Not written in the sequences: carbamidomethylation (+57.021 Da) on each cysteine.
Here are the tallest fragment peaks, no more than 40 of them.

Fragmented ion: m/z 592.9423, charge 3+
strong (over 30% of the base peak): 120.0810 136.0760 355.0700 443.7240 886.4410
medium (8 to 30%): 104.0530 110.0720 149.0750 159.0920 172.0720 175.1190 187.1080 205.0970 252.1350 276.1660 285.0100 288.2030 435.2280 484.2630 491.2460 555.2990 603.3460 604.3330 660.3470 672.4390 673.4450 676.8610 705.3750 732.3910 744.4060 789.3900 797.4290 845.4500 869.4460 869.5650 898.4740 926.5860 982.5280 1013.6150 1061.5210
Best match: MQDNWGFTELAAHTR
Confidence: high
Chemical formula: C77H113N23O24S
Monoisotopic mass: 1775.8050 Da
Mass error: +0.1 ppm
Intensity explained: 27%
Bonds covered: 6 of 14
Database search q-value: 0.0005
Taxon: Mycobacterium tuberculosis
Stretches of unproven order: M1-F7, E9-L10, A12-H13
Annotated peaks: 104.05 [imm M], 110.07 [imm H], 120.08 [imm F], 159.09 [imm W], 175.12 [y1], 276.17 [y2], 484.26 [y4], 555.30 [y5], 797.43 [y7], 898.47 [y8]
Likely co-fragmented peptide: FGYGPATTLHELTVDR, charge 3, m/z 592.97; its peaks: 205.10 [b2], 603.35 [y5], 732.39 [y6], 869.45 [y7], 982.53 [y8]

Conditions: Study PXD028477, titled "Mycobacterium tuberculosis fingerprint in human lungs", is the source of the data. The study's record names Homo sapiens and Mycobacterium tuberculosis H37Rv. The sample: material: exhaled breath condensate; extract: total protein, trypsin digest. The digest was prepared with trypsin. The instrument used was Q Exactive HF-X.